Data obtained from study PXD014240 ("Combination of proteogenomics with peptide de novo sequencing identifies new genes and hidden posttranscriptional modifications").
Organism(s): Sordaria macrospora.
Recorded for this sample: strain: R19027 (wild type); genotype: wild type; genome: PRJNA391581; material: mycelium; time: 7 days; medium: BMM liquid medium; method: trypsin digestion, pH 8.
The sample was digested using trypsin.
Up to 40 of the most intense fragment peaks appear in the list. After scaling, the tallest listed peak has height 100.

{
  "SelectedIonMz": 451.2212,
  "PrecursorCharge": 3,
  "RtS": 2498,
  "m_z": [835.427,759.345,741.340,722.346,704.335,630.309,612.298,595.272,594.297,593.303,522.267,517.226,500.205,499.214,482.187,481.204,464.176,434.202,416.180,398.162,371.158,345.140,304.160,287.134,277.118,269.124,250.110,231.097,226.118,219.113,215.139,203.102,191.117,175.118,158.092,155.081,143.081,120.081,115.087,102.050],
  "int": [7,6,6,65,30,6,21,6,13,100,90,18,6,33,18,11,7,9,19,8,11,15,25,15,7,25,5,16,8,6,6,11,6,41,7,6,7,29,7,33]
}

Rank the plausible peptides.
TENATIEAAFER (high, 99%)

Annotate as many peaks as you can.
int(AA-CO) at 115.087 | imm. F at 120.081 | int(AA) at 143.081 | y1-NH3 at 158.092 | y1 at 175.118 | int(AF-CO) at 191.117 | a2 at 203.102 | int(TI) at 215.139 | int(AF) at 219.113 | y3++ at 226.118 | b2 at 231.097 | int(FE) at 277.118 | y2-NH3 at 287.134 | y2 at 304.160 | b3 at 345.140 | b4-H2O at 398.162 | b4 at 416.180 | y3-NH3 at 434.202 | b5-H2O at 499.214 | b5 at 517.226 | y4 at 522.267 | y5 at 593.303 | b6-H2O at 612.298 | b6 at 630.309 | y6-H2O at 704.335 | y6 at 722.346 | b7-H2O at 741.340 | b7 at 759.345 | y7 at 835.427